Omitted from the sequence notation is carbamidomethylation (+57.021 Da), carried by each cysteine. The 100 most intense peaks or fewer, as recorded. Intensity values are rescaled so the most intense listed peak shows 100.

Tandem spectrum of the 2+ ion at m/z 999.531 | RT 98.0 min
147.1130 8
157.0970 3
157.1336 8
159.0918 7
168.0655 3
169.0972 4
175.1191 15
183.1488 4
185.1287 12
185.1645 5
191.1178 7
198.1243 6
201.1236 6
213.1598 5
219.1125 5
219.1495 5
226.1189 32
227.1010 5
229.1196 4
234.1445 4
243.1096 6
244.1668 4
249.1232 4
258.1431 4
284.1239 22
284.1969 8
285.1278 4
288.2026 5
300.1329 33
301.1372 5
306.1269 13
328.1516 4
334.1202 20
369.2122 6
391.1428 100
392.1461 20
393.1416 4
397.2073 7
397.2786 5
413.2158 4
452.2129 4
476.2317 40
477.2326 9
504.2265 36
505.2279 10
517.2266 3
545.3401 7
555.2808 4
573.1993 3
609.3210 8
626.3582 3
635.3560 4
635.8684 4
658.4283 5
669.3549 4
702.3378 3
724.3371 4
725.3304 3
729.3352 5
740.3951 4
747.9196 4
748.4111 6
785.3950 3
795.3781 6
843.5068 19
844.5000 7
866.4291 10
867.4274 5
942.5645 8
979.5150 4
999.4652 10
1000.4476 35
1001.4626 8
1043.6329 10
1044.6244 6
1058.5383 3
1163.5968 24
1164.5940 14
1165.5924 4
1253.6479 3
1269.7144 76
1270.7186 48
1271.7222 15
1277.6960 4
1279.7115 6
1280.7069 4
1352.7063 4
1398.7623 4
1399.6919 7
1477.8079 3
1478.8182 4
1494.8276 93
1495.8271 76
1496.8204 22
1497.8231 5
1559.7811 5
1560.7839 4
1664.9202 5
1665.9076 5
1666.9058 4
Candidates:
1. [Delta:H(2)C(2)]-FCGLPQPETVGQLGTVLR (confidence 90%)
Mods: an acetaldehyde adduct on the N-terminus | Theoretical neutral mass: 1997.0404 Da | Explained intensity: 64% | Bonds covered: 11 of 17 | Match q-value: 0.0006 | Species: Homo sapiens | Precursor neutral mass: 1997.047 Da | Stretches of unproven order: F1-C2, P5-Q6, P7-E8, G11-Q12, G14-V16
Explained peaks: y1 +R (175.1191), y2 +L (288.2026), y5 +GTV (545.3401), y6 +L (658.4283), y8 +GQ (843.5068), y9 +V (942.5645), y10 +T (1043.6329), y12 +PE (1269.7144), y12²⁺ (635.3560), y14 +PQ (1494.8276), y14²⁺ (747.9196), y16 +GL (1664.9202), b2 +[Delta:H(2)C(2)]-FC (334.1202), b3 +G (391.1428), b4 +L (504.2265), b6 +PQ (729.3352), y12-H2O²⁺ (626.3582), y14-NH3 (1477.8079), a2 (306.1269), a4 (476.2317), int(VG) (157.0970), int(VL-CO) (185.1645), int(PQ-CO) (198.1243), int(TV) (201.1236), int(VL) (213.1598), int(PQ) (226.1189), int(PE) (227.1010), int(TVG) (258.1431), int(PET) (328.1516), int(PQPE) (452.2129), b3 isotope (392.1461), a4 isotope (477.2326), b4 isotope (505.2279), y12 isotope (1270.7186), y12 2nd isotope (1271.7222), y14-NH3 isotope (1478.8182), y14 isotope (1495.8271), y14 2nd isotope (1496.8204), y14 3rd isotope (1497.8231)

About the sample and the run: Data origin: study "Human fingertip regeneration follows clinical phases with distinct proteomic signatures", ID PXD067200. Sample: Homo sapiens. Wound fluid proteins separated by gel; gel regions excised, reduced, alkylated, in-gel trypsin digested; retention time peptide standards spiked; nano-LC with trap column, 90 min gradient; Q Exactive HF data-dependent acquisition, label-free. Experimental condition: material: wound fluid; clinical group: fingertip amputation wound; treatment: silicone finger cap. Enzymatic digestion was performed using trypsin. Run on Q Exactive HF.